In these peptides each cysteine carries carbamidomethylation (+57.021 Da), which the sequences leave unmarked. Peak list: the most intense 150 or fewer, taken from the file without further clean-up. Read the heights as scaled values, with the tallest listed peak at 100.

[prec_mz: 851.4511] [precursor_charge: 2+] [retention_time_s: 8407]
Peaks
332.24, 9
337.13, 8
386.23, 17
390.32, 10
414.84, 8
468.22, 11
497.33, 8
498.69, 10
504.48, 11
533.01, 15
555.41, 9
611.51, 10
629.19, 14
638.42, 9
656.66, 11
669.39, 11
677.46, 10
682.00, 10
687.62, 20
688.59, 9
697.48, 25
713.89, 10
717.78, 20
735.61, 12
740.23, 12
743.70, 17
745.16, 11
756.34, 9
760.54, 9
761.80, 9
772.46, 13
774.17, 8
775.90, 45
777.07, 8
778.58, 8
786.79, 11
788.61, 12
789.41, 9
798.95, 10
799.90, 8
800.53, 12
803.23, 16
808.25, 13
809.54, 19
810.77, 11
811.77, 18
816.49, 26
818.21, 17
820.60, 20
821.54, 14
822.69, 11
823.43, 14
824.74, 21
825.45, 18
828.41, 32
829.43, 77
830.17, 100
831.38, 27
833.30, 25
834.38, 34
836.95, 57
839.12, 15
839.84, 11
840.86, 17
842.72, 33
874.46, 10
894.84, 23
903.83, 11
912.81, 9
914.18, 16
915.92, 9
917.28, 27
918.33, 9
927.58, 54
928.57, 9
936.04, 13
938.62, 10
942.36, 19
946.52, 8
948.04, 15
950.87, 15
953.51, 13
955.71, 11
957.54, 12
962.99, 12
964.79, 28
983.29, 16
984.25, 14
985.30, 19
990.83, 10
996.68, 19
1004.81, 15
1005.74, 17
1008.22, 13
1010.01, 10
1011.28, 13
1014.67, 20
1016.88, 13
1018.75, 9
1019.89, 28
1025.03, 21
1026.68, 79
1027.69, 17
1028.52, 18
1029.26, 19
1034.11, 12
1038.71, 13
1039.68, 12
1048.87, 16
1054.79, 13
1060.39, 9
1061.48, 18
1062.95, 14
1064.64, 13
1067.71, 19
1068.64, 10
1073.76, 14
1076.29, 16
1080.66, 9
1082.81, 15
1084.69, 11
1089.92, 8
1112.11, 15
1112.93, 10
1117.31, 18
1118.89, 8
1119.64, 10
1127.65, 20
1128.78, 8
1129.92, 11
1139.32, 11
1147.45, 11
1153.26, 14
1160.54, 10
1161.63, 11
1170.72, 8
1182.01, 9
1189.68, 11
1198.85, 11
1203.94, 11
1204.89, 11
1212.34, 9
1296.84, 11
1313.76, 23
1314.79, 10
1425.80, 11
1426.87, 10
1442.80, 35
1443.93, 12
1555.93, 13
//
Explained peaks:
504.48	y4
697.48	b6
828.41	b7
842.72	prec-H2O 2+
927.58	b8
928.57	b8 13C
1014.67	b9
1127.65	b10
1128.78	b10 13C
1170.72	a11
1313.76	b12
1314.79	b12 13C
1425.80	b13-NH3
1426.87	b13-NH3 13C
1442.80	b13
1443.93	b13 13C
1555.93	b14
Likeliest peptide: [+43.0058]-ANRLAQMVSLADEIK
Confidence: tentative, 45%
Other contenders: anything else (tentative, 55%)

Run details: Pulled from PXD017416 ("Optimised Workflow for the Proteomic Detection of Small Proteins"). The sample derives from Bacillus subtilis subsp. subtilis str. 168. Experimental condition: strain: 168 trp+; material: cells; extract: Lys-C digest; method: LTQ Orbitrap Elite, CID. The spectra were recorded with CID fragmentation. Fragment masses are of low resolution, good to about 0.5 m/z.